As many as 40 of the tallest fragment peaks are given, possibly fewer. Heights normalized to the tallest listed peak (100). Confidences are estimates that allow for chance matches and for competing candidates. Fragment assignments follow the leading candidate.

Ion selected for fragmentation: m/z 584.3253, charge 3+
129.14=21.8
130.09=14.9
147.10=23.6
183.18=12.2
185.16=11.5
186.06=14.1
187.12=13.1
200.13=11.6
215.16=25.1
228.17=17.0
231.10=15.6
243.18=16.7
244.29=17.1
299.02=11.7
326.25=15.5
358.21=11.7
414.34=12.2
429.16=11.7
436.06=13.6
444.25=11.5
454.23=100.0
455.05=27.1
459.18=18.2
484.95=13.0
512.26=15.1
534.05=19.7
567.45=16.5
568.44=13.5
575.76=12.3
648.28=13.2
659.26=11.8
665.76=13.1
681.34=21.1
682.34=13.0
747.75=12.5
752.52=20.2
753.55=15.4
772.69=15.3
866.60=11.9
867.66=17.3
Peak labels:
ion	m/z
y1	147.10
y4	454.23
y5	567.45
y6	681.34
y7	752.52
y8	866.60
b2	243.18
y1-H2O	129.14
b3-H2O	326.25
a2	215.16
y4 13C	455.05
Candidate peptides: {"LETEIDALNANIPPLK": "99%"}
Modifications: none | Calculated monoisotopic mass: 1749.9513 Da | Share of listed intensity explained: 43% | Bond coverage: 7 of 15 | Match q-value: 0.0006 | Measured neutral mass: 1749.954 Da | Order taken from the database: L1-E2, T3-L8, P13-L15

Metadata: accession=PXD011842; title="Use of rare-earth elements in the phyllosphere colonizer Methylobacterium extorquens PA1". The specimen is from Methylorubrum extorquens PA1. Conditions of this sample: strain: PA1; material: bacterial cells. The digest was prepared with trypsin. Recorded with HCD fragmentation (instrument: Orbitrap Fusion). Fragment m/z values are accurate only to about 0.5.